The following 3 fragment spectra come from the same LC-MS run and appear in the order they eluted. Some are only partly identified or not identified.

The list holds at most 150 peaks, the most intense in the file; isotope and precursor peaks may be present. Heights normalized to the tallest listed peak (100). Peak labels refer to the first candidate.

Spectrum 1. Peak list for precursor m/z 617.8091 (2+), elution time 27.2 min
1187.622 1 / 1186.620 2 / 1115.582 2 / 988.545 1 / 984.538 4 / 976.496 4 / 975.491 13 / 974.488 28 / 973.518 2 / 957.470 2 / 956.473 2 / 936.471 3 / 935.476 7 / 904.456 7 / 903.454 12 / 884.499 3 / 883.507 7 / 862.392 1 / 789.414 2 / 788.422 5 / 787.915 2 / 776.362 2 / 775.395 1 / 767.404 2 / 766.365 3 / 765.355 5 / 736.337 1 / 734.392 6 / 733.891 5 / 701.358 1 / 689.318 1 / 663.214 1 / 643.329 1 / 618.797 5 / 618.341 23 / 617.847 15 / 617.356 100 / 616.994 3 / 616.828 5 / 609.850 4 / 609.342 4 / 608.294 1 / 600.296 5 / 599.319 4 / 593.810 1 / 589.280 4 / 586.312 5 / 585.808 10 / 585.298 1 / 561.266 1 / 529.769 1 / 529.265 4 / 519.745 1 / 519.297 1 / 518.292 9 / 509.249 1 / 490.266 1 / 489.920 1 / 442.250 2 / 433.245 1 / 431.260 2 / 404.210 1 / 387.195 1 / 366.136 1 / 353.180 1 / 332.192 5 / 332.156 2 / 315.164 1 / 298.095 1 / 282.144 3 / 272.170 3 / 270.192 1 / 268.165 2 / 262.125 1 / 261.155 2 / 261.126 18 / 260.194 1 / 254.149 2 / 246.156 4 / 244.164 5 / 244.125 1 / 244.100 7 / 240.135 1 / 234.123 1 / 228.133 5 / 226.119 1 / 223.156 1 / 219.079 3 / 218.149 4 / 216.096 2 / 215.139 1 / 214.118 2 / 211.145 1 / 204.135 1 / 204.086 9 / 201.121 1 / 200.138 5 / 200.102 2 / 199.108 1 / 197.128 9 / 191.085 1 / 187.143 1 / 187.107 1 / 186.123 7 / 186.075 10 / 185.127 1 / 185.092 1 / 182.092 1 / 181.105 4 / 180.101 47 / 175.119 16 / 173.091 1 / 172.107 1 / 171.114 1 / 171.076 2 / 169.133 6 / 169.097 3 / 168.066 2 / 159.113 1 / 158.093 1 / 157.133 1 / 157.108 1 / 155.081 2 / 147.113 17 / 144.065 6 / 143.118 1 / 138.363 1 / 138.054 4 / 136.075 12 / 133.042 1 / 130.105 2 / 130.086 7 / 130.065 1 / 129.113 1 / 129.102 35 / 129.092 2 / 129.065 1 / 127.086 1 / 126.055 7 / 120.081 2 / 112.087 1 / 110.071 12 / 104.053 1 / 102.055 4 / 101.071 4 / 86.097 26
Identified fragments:
86.097  immonium L/I
104.053  immonium M
129.102  y1-H2O
130.086  y1-NH3
147.113  y1
197.128  b2-CH4SO
200.138  y2-H2O
201.121  y2-NH3
218.149  y2
261.126  b2
268.165  b3-CH4SO
315.164  y3-NH3
332.192  y3
431.260  y4
518.292  y5
519.297  y5 M+1
529.265  y11-CH4SO 2+
529.769  y11-CH4SO 2+ M+1
561.266  y11 2+
585.808  prec-CH4SO 2+
586.312  prec-CH4SO 2+ M+1
788.422  y8
903.454  y9
904.456  y9 M+1
956.473  y10-H2O
957.470  y10-H2O M+1
974.488  y10
975.491  y10 M+1
976.496  y10 M+2
Possible peptides:
  LM[Oxidation]AN[Deamidated]GNVSVNAK, probability 95%
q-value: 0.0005
Precursor neutral mass: 1233.604 Da

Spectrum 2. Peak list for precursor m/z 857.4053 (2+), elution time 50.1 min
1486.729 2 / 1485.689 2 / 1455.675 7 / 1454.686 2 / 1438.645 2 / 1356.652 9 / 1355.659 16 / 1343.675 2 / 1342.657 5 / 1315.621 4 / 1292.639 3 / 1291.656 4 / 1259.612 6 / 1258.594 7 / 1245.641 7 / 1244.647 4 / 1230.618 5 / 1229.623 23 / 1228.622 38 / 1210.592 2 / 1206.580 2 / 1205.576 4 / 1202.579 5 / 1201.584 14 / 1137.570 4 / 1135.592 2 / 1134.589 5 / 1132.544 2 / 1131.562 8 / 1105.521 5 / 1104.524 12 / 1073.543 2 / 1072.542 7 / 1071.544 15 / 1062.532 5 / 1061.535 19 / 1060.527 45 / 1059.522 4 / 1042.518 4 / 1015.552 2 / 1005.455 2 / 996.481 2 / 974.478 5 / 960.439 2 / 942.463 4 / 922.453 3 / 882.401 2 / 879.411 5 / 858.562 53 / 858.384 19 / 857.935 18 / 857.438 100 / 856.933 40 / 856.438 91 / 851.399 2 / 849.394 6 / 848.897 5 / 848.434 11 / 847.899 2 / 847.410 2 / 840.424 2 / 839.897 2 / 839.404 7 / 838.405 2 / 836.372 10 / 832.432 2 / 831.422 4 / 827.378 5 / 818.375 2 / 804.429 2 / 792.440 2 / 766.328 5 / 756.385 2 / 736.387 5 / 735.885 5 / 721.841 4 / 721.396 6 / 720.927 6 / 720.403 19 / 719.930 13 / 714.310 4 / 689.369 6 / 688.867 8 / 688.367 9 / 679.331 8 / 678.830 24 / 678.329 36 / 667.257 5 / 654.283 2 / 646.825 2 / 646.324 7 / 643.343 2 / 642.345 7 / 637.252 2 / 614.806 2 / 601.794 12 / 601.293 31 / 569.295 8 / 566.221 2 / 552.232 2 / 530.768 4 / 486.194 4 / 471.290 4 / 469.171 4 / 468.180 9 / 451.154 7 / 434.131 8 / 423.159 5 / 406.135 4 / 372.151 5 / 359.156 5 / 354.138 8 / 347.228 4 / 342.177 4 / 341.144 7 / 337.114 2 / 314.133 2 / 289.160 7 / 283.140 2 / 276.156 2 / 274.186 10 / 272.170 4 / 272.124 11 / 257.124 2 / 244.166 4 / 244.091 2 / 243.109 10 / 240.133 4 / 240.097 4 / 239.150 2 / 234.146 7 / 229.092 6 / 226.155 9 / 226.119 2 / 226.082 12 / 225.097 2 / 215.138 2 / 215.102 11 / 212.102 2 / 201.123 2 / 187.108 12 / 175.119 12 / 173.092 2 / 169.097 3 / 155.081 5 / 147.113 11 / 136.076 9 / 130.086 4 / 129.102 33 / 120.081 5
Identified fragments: no ion series assigned
Possible peptides: unassigned
Precursor neutral mass: 1712.796 Da

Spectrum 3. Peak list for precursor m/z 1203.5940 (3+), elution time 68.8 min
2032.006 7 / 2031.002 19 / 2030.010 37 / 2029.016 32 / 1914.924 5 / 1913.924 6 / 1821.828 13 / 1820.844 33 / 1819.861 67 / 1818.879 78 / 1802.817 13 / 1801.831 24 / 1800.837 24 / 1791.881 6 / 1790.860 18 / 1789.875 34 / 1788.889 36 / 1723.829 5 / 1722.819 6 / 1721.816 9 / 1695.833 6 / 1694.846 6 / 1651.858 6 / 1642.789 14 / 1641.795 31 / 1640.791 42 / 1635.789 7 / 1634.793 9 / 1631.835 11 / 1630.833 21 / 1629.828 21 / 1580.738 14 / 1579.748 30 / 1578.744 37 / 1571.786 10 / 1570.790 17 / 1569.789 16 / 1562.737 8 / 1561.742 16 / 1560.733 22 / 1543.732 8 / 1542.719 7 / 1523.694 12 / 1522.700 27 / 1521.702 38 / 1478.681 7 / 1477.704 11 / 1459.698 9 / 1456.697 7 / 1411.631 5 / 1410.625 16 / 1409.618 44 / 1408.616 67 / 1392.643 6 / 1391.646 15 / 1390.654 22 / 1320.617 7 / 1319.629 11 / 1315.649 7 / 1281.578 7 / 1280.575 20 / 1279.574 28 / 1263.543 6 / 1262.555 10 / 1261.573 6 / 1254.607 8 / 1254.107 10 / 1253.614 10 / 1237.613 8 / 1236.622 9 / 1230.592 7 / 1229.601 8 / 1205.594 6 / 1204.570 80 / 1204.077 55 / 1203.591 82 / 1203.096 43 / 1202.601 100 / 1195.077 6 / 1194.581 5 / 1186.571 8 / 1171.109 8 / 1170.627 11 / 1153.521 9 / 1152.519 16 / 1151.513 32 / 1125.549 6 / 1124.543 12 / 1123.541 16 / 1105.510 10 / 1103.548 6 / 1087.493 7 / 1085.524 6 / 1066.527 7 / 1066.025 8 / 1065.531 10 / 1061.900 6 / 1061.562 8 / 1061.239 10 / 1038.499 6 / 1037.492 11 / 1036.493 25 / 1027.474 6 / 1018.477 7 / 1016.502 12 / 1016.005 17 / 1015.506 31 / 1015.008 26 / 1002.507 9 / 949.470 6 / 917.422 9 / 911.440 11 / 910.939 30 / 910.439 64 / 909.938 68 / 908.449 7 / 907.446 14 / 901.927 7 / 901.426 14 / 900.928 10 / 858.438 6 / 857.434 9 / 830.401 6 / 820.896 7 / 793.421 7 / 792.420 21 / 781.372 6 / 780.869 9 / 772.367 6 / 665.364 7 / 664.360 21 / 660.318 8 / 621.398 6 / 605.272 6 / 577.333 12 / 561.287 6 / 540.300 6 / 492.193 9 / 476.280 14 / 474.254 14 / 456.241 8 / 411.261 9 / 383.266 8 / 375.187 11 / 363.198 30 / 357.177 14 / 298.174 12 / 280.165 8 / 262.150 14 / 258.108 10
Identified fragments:
258.108  b3-H2O
262.150  y2
280.165  y5-H2O 2+
298.174  LPS internal
357.177  b4-H2O
363.198  y3
375.187  b4
411.261  LPSL internal
456.241  b5-H2O
474.254  b5
476.280  y4
540.300  PSLIE internal
561.287  b6
577.333  y5
621.398  PLPSLI internal
660.318  b13 2+
664.360  y6
665.364  y6 M+1
780.869  b16-H2O 2+
781.372  b16-H2O 2+ M+1
792.420  y7
793.421  y7 M+1
900.928  y16-H2O 2+
901.426  y16-NH3 2+
901.927  y16-NH3 2+ M+1
907.446  y8
908.449  y8 M+1
909.938  y16 2+
910.439  y16 2+ M+1
910.939  y16 2+ M+2
911.440  y16 2+ M+3
1002.507  b10
1015.008  y18 2+
1015.506  y18 2+ M+1
1016.005  y18 2+ M+2
1016.502  y18 2+ M+3
1018.477  y9-H2O
1036.493  y9
1037.492  y9 M+1
1038.499  y9 M+2
1065.531  y19 2+
1066.025  y19 2+ M+1
1066.527  y19 2+ M+2
1103.548  b11
1151.513  y10
1152.519  y10 M+1
1153.521  y10 M+2
1261.573  y11-H2O
1262.555  y11-NH3
1279.574  y11
1280.575  y11 M+1
1281.578  y11 M+2
1319.629  b13
1390.654  b14
1391.646  b14 M+1
1392.643  b14 M+2
1408.616  y12
1409.618  y12 M+1
1410.625  y12 M+2
1411.631  y12 M+3
1459.698  y27 2+
1477.704  b15
1521.702  y13
1522.700  y13 M+1
1523.694  y13 M+2
1560.733  b16-H2O
1561.742  b16-H2O M+1
1562.737  b16-H2O M+2
1578.744  b16
1579.748  b16 M+1
1580.738  b16 M+2
1634.793  y14
1635.789  y14 M+1
1721.816  y15
1722.819  y15 M+1
1723.829  y15 M+2
1788.889  b18
1818.879  y16
2029.016  y18
2030.010  y18 M+1
2031.002  y18 M+2
2032.006  y18 M+3
Possible peptides:
  SSTVVSKPTDTTDASTPLPSLIEQDEDQSTLTSR at M+2, probability 99%
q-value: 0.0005
Precursor neutral mass: 3607.760 Da (M+2 peak)

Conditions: Sample: Nasonia vitripennis. Protein digestion was performed with trypsin. MS used: Q Exactive HF.